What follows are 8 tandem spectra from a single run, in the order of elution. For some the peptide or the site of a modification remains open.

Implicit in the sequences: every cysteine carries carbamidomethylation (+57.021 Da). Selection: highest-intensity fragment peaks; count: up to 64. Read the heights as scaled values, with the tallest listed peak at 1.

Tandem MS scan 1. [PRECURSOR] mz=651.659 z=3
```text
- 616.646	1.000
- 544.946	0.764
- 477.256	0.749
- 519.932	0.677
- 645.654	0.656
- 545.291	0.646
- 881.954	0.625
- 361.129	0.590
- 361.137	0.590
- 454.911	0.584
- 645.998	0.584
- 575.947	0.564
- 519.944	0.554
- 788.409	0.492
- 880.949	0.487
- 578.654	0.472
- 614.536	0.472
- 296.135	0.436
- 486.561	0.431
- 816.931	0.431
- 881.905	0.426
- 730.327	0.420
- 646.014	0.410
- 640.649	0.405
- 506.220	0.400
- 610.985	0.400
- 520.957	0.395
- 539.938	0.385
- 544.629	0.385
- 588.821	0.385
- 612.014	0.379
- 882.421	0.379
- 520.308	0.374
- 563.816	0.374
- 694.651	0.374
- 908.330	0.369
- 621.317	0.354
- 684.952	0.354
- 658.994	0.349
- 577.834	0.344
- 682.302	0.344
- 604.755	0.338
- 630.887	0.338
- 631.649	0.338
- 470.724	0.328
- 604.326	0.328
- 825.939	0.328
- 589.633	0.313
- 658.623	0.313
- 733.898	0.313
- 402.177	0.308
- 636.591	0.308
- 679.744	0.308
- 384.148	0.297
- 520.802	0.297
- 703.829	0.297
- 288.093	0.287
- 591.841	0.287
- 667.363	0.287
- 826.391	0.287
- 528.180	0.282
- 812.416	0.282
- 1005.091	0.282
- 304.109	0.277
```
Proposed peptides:
1. RPILKEQSSSSFSQGQSS [0.75]
Assignments: 304.109 -> y3-NH3, 361.137 -> y4-NH3, 506.220 -> y5, 520.308 -> b9++, 563.816 -> b10++, 645.654 -> precursor-H2O+++, 788.409 -> b14++, 816.931 -> b15++, 880.949 -> b16++

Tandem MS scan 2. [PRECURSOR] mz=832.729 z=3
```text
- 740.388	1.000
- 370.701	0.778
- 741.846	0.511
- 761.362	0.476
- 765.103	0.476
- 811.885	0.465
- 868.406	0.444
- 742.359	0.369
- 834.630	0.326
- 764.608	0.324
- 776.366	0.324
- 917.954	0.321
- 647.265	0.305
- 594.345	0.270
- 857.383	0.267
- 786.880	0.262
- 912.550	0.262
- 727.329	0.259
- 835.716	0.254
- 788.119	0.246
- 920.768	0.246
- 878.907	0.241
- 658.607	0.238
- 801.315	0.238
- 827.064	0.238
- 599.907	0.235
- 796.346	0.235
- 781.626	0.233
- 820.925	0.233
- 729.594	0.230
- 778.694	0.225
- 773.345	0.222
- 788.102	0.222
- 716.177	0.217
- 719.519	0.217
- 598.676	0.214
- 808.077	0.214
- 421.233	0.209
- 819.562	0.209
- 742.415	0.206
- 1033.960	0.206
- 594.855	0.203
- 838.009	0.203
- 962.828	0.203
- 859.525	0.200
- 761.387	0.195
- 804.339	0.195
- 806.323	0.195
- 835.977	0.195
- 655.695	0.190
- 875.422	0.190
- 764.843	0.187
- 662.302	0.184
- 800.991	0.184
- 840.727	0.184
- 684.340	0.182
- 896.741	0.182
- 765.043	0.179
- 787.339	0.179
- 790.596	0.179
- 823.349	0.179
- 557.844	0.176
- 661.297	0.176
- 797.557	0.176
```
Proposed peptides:
1. SKTESEVPSPDGQEGEVPPQAEAK [0.50]
Assignments: 370.701 -> y7++, 662.302 -> b6, 727.329 -> b14-H2O++, 740.388 -> y7, 761.362 -> b7, 764.843 -> b15++, 776.366 -> y15++, 827.064 -> precursor-NH3+++, 868.406 -> y17++, 878.907 -> b17++, 917.954 -> y18++

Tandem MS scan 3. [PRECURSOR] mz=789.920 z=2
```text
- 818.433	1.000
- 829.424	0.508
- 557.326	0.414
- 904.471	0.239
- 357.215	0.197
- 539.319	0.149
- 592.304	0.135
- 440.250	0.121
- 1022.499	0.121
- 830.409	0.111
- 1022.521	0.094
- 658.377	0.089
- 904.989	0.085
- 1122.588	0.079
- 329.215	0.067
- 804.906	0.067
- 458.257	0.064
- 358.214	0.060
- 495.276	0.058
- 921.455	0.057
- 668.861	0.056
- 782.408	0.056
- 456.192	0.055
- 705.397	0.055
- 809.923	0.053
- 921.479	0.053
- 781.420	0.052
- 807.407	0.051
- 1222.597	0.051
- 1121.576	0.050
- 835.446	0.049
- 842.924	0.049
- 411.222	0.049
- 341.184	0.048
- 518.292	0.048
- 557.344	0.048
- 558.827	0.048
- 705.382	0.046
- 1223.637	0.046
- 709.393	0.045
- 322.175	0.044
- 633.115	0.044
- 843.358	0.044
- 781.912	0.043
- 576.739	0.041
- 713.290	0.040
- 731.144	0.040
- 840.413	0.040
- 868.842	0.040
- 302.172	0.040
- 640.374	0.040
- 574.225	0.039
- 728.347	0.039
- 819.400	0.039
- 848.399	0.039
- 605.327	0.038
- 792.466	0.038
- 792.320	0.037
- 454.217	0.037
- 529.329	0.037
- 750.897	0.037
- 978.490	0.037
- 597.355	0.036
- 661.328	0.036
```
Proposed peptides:
1. KDITVTSELSTTQR [0.90]
Formula: C65H115N19O26
Bond coverage: 6 of 13
Specificity: one end was not made by the enzyme
Assignments: 302.172 -> int. TVT, 329.215 -> a3, 357.215 -> b3, 440.250 -> b4-H2O, 458.257 -> b4, 529.329 -> a5, 539.319 -> b5-H2O, 557.326 -> b5, 592.304 -> y5, 640.374 -> b6-H2O, 658.377 -> b6, 705.382 -> y6, 781.420 -> precursor-NH3++, 921.455 -> y8, 1022.521 -> y9, 1121.576 -> y10

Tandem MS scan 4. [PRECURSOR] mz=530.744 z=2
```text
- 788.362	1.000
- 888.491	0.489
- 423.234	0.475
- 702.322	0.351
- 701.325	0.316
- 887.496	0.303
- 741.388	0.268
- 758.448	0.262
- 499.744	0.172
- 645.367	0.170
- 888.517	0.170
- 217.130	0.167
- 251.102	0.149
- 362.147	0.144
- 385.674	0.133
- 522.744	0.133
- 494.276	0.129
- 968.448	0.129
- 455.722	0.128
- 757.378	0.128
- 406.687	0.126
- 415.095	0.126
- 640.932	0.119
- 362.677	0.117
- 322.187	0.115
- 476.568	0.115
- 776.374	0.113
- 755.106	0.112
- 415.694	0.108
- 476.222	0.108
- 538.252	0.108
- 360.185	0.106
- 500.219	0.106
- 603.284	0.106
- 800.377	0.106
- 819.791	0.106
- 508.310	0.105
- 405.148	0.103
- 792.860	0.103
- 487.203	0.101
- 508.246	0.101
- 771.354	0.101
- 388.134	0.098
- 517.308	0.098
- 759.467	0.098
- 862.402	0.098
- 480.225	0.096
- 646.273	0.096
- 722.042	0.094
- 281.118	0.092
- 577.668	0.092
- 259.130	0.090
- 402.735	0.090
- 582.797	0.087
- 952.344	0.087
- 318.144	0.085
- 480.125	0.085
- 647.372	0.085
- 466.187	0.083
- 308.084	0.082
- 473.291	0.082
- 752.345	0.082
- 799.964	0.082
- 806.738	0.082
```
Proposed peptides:
1. DGVSYDTFR via the M+1 peak [0.99]
Formula: C46H66N12O17
Bond coverage: 4 of 8
Assignments: 322.187 -> y2, 385.674 -> y6-H2O++, 423.234 -> y3, 701.325 -> y5, 702.322 -> y5 isotope, 788.362 -> y6

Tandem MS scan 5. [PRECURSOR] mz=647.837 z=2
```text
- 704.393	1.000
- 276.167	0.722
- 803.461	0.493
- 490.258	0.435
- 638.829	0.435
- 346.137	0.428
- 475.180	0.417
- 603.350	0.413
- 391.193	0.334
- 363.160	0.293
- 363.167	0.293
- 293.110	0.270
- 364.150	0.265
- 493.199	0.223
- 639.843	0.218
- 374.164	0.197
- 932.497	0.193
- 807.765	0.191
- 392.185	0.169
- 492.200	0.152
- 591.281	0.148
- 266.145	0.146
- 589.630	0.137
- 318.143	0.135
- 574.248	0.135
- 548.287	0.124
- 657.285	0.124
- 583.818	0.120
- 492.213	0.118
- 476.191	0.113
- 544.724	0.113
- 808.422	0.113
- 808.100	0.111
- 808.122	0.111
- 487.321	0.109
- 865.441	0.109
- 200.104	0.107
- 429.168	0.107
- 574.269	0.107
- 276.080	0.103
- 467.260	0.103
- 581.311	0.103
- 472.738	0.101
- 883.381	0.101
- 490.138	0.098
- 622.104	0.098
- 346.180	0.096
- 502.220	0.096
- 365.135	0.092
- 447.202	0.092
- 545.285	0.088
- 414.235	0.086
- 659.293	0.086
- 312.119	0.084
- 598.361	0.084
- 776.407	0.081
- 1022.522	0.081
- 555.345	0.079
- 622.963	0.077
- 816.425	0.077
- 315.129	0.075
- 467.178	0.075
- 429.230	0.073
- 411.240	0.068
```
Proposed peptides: no reliable match

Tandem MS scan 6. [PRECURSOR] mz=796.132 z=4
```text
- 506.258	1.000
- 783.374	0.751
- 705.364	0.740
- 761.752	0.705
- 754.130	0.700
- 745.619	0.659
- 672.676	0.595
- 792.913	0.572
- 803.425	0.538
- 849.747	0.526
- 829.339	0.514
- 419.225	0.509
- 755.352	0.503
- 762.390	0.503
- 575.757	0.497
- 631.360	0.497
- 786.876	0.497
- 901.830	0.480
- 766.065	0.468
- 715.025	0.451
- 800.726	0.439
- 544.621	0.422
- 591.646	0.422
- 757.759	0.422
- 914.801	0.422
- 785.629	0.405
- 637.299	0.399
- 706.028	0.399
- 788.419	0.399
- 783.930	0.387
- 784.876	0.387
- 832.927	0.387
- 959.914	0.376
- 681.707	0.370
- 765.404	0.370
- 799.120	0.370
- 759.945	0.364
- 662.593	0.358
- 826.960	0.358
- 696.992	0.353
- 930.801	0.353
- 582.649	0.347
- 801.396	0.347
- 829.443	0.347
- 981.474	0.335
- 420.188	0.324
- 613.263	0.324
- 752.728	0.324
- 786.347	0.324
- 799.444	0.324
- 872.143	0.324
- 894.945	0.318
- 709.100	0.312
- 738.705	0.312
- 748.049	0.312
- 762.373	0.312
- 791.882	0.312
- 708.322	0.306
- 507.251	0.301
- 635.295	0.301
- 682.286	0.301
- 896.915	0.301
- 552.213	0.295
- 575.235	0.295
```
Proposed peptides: no reliable match

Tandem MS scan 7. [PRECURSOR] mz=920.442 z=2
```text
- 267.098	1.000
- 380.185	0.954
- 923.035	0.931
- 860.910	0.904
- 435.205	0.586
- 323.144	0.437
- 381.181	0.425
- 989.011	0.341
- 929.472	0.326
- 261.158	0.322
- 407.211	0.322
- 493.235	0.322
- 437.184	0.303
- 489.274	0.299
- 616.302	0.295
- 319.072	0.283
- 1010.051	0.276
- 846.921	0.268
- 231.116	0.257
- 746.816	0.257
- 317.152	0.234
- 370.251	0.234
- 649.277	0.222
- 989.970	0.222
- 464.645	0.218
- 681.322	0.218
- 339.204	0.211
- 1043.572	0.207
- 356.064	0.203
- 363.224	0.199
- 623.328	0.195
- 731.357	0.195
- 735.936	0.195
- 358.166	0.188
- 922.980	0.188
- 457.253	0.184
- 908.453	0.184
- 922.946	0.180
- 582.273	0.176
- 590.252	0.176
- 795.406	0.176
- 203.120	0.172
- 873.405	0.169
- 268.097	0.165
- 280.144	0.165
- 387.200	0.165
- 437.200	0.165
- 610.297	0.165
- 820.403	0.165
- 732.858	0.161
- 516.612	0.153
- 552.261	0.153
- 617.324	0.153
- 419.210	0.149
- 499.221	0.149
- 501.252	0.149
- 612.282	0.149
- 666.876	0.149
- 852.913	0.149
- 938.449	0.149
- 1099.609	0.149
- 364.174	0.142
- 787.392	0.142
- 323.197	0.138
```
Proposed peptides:
1. MVGFFENLTHANVIM[+15.9949]T [0.99]
Formula: C82H126N20O24S2
Bond coverage: 8 of 15
Specificity: one end was not made by the enzyme
Assignments: 203.120 -> a2, 231.116 -> b2, 267.098 -> y2, 323.144 -> int. HAN, 380.185 -> y3, 407.211 -> a4, 435.205 -> b4, 582.273 -> b5, 681.322 -> b12++, 787.392 -> b14++, 860.910 -> b15++, 938.449 -> b8

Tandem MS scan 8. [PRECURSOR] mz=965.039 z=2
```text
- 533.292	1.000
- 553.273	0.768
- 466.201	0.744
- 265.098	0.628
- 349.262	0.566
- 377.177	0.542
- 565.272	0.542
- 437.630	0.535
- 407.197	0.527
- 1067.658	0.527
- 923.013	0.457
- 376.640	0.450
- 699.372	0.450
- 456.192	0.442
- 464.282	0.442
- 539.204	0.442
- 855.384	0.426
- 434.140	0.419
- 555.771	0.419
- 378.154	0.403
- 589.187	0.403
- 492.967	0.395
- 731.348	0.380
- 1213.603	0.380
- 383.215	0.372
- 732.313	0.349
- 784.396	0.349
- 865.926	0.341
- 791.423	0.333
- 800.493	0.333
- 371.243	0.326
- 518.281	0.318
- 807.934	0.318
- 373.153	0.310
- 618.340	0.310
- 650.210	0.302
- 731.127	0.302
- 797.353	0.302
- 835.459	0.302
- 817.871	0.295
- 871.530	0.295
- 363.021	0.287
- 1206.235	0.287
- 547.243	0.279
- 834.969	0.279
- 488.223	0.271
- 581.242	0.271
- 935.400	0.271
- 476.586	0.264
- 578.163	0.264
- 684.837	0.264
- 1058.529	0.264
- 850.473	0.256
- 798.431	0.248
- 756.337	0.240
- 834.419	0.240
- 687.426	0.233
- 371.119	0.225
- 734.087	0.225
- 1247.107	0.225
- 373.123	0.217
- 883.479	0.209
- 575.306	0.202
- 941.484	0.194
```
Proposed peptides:
1. LFQWADTPVALSILQAR [0.55]
Assignments: 575.306 -> b4, 687.426 -> y6, 800.493 -> y7, 834.969 -> y15++, 871.530 -> y8, 1058.529 -> b9, 1067.658 -> y10

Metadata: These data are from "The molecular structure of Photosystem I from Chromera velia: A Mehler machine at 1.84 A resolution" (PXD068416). The specimen is from Chromera velia. Cryo-EM structural study of Photosystem I from the alga Chromera velia, which binds superoxide dismutases as subunits. Mass spectrometry of excised gel spots was used to identify proteins and examine N-glycosylation, including PNGase F deglycosylation of PsaS1. Sample conditions: extract: in-gel tryptic digest. Cleavage enzyme: trypsin. The peptides were measured on timsTOF SCP.